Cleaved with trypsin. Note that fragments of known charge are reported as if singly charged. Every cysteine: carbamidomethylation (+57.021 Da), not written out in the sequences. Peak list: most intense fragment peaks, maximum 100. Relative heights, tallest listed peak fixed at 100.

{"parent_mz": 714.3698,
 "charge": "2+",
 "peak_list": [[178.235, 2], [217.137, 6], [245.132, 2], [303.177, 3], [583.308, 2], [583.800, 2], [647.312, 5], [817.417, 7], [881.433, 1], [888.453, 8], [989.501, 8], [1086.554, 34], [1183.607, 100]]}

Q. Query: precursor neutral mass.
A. Applying (m/z − 1.00728) × 2 yields 1426.725 Da.

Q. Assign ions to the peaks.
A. y2 (303.18), y5 (647.31), y7 (817.42), y8 (888.45), y9 (989.50), y10 (1086.55), y11 (1183.61), b2 (245.13), y11-H2O²⁺ (583.31), a2 (217.14)

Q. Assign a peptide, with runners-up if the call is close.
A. MLPPTAGLSQEQR
Match probability: 99%

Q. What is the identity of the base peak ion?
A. Peak m/z 1183.607 -> y11: the last 11 residues (PPTAGLSQEQR), charge 1+.

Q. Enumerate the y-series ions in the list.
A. y2, y5, y7, y8, y9, y10 and y11.